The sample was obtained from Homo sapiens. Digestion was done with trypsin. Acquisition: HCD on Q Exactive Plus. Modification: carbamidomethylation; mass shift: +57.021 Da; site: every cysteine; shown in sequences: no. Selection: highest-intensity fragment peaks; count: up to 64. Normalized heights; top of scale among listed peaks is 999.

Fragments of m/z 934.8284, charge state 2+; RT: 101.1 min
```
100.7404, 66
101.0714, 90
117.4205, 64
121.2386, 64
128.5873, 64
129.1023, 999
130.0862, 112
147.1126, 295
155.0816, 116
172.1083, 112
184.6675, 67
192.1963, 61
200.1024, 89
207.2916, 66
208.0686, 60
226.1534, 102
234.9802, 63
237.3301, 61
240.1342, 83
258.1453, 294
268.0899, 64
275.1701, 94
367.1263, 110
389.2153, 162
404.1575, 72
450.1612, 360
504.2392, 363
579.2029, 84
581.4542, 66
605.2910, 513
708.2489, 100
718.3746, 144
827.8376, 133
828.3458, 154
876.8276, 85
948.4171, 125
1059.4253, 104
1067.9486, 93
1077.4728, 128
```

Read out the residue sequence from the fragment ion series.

The neutral mass is 1867.642 Da for the 2+ precursor at m/z 934.8284.

Take water plus a proton (19.018) as the start and read the y series from the C-terminus:
y1 147.1126: +128.0948 = K
y2 275.1701: +128.0575 = Q
y3 389.2153: +114.0452 = N
y4 504.2392: +115.0239 = D
y5 605.2910: +101.0518 = T
y6 718.3746: +113.0836 = L/I
y8 948.4171: +230.0425 = possibly D + D
y9 1077.4728: +129.0557 = E
Intact peptide (MH+) less the final y ion: 791.18 = residues left unassigned

From these steps alone: [gap 791.18]E[gap 230.0425]LTDNQK. L = Leu or Ile.

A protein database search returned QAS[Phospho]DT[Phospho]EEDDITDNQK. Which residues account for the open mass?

QAS[Phospho]DT[Phospho]E accounts for the 791.18 gap (calc. 791.178).
DD accounts for the 230.0425 gap (calc. 230.054).
Whole peptide: calculated 1867.640 Da, measured 1867.642.

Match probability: 0.99
Fragment assignments:
129.1023 → y1-H2O
605.2910 → y5
504.2392 → y4
147.1126 → y1
258.1453 → y2-NH3
389.2153 → y3
718.3746 → y6
1077.4728 → y9
948.4171 → y8
130.0862 → y1-NH3
172.1083 → a2
275.1701 → y2
101.0714 → a1
200.1024 → b2